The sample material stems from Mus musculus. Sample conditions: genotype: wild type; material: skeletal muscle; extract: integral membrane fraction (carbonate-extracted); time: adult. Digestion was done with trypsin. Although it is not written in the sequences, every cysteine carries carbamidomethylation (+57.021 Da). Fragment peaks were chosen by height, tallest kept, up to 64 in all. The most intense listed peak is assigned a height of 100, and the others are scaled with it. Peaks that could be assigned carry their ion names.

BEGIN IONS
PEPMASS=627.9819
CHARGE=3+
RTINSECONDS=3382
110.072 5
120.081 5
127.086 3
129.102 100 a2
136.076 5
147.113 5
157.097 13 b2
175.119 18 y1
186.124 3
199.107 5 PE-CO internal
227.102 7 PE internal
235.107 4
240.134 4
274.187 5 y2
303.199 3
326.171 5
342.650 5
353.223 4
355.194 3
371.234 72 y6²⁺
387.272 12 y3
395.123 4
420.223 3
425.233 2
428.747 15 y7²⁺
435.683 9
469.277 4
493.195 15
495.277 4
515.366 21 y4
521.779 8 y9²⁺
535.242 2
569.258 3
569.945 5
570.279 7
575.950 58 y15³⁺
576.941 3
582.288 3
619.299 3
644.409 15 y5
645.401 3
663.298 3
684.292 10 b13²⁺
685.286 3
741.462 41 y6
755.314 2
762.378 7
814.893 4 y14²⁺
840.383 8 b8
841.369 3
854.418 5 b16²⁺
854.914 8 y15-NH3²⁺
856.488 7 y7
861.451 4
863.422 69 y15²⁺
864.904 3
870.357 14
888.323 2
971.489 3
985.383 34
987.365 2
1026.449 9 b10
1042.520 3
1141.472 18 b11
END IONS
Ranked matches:
* GVPGREEDADDPEKIVR (prob. 99%)
Theoretical neutral mass: 1880.9228 Da
Precursor mass error: +0.6 ppm
Share of listed intensity explained: 72%
Cleavages seen: 10 of 16
From protein: Ryanodine receptor 1 (Ryr1, E9PZQ0)
Taxon: Mus musculus
Neutral mass: 1880.924 Da
Order taken from the database: G1-V2, G4-D8, A9-D10